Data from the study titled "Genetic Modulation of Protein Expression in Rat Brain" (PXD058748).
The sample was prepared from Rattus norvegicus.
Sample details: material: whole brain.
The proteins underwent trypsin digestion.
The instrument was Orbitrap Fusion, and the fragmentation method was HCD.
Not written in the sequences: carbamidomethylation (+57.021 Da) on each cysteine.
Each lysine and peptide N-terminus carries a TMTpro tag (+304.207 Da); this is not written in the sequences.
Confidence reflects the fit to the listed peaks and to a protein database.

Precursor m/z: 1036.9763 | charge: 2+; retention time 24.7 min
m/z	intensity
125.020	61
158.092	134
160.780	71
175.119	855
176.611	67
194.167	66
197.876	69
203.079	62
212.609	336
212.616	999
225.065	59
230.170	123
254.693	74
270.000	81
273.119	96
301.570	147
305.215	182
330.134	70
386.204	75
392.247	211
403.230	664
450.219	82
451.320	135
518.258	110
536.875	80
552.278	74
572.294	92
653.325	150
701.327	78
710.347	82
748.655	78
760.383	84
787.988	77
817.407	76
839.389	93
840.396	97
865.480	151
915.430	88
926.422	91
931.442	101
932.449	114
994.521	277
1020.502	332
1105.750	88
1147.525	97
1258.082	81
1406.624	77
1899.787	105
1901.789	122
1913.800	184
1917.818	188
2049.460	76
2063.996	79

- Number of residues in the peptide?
  It has 16 residues.

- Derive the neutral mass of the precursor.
  Neutral mass: 2071.938 Da; formula: (m/z − 1.00728) × 2.

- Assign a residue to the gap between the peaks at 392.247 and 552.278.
  Gap of 160.031 observed, consistent with residue mass 160.031 for cysteine (C) with carbamidomethylation.

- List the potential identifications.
  SCTGESSENGLEDIDR
Posterior probability: 0.99
Competing matches: none

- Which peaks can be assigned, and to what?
  y1-NH3 = 158.092; y1 = 175.119; y2-NH3 = 273.119; tag ion = 305.215; y3-NH3 = 386.204; b1 = 392.247; y3 = 403.230; y4 = 518.258; b2 = 552.278; b3 = 653.325; b4 = 710.347; y6 = 760.383; y7 = 817.407; b5 = 839.389; b5 iso1 = 840.396; b6 = 926.422; y8 = 931.442; y8 iso1 = 932.449; y10 = 1147.525

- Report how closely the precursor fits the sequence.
  Calc. m/z 1036.9717, error +4.4 ppm.

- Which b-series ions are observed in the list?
  b1, b2, b3, b4, b5 and b6.

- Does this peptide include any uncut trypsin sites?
  Zero missed sites.